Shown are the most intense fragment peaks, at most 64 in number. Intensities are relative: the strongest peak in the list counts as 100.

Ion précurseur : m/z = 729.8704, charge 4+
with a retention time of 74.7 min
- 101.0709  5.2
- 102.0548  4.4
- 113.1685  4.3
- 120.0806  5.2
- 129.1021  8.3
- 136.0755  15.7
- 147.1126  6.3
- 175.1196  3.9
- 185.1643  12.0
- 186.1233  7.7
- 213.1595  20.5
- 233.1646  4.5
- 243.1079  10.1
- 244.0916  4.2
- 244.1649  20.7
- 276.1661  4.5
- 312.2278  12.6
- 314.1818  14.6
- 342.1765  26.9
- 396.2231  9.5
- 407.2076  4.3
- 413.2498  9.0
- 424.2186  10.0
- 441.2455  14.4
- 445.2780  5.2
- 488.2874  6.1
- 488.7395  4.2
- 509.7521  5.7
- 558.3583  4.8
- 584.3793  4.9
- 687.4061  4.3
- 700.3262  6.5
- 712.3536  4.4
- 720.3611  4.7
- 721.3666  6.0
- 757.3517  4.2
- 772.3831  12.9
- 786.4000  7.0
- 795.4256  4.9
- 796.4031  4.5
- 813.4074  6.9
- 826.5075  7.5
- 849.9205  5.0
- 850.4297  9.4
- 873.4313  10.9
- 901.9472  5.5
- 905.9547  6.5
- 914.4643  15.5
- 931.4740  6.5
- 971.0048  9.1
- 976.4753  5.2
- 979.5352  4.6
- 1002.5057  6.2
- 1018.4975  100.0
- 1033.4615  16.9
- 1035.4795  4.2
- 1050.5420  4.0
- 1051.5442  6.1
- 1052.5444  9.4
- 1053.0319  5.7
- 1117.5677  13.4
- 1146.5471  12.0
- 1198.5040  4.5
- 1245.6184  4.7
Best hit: QGKDAAEIYIQQGRQDLADEELAQVK
Certainty: confident
Could also be: none
Modified residues: none
Monoisotopic mass: 2915.4625 Da
Order not shown by the fragments: Q1-K3, D4-E7, G13-L17, D19-E20, A23-V25
Assigned peaks: 136.0755 = imm. Y, 914.4643 = y16^2, 314.1818 = b3, 850.4297 = y15^2, 1052.5444 = y18^2, 971.0048 = y17^2, 129.1021 = y1-H2O, 786.4000 = y14^2, 813.4074 = b8, 700.3262 = b7, 905.9547 = y16-NH3^2, 931.4740 = y8, 147.1126 = y1, 1002.5057 = y9, 445.2780 = y4, 101.0709 = a1, 976.4753 = b9, 558.3583 = y5, 102.0548 = imm. E, 687.4061 = y6, 407.2076 = b8^2, 488.7395 = b9^2
Looks chimeric with: VLVLC[Carbamidomethyl]TPDAEAAAK (2+, m/z 729.39): 213.1595 = b2, 312.2278 = b3, 772.3831 = y8, 873.4313 = y9, 1033.4615 = y10, 1146.5471 = y11, 1245.6184 = y12

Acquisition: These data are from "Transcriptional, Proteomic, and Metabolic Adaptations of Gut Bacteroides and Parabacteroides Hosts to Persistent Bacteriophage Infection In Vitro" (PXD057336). The proteins underwent trypsin digestion. Setup: Orbitrap Exploris 480, HCD.